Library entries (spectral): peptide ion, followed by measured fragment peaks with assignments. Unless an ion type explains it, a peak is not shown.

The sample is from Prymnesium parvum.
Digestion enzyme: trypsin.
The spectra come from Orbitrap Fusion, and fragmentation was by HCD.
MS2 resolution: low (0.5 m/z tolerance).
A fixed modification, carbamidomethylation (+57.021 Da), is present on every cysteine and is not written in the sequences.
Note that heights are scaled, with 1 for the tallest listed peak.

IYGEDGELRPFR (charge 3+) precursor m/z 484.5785
136.14|1.00 (immonium Y)
157.12|0.13 (y1-H2O)
175.18|0.22 (y1)
249.19|0.45 (a2)
277.18|0.06 (b2)
344.69|0.19 (y5++)
402.21|0.07 (y3-NH3)
419.29|0.24 (y3)
420.18|0.05 (y3 13C)
437.78|0.48 (y7++)
495.32|0.11 (y8++)
558.37|0.07 (y4-NH3)
588.34|0.96 (y10++)
669.82|0.62 (y11++)
857.42|0.05 (y7-NH3)
972.54|0.08 (y8-NH3)
Certainty: almost certain, 99%

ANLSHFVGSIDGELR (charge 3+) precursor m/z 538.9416
158.11|0.09 (a2 or y1-NH3)
169.13|0.12 (b2-NH3)
175.18|0.28 (y1)
186.13|0.31 (b2)
288.21|0.35 (y2)
474.27|0.60 (y4)
475.32|0.14 (y4 13C)
523.20|0.08 (b5)
589.31|1.00 (y5)
590.36|0.25 (y5 13C)
606.35|0.09 (y11-H2O++)
615.31|0.09 (y11++)
670.29|0.13 (b6)
702.45|0.13 (y6)
769.46|0.09 (b7)
826.54|0.10 (b8)
846.50|0.26 (y8)
847.34|0.08 (y8 13C)
913.43|0.13 (b9)
945.53|0.10 (y9)
1092.61|0.09 (y10)
Certainty: almost certain, 99%

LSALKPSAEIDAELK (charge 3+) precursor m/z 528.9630
129.11|1.00 (y1-H2O)
147.12|0.13 (y1)
173.08|0.22 (a2)
183.01|0.09 (b2-H2O)
201.11|0.19 (b2)
242.23|0.18 (y2-H2O)
254.13|0.05 (b3-H2O)
260.20|0.12 (y2)
272.11|0.07 (b3)
385.12|0.08 (b4 or b8++)
460.21|0.07 (y4)
575.28|0.12 (y5)
600.90|0.11 (y11++)
657.37|0.05 (y12++)
688.42|0.10 (y6)
736.42|0.17 (y14++)
1072.65|0.83 (y10)
Certainty: almost certain, 99%

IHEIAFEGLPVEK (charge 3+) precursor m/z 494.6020
129.12|0.26 (y1-H2O)
147.16|0.13 (y1)
236.64|0.16 (y4++)
251.17|0.35 (b2)
258.19|0.29 (y2-H2O)
276.13|0.36 (y2)
362.14|0.09 (b3-H2O)
375.25|0.13 (y3)
380.22|0.54 (b3)
472.29|1.00 (y4)
564.32|0.44 (b5)
642.47|0.39 (y6)
711.43|0.13 (b6)
771.48|0.11 (y7)
Certainty: almost certain, 99%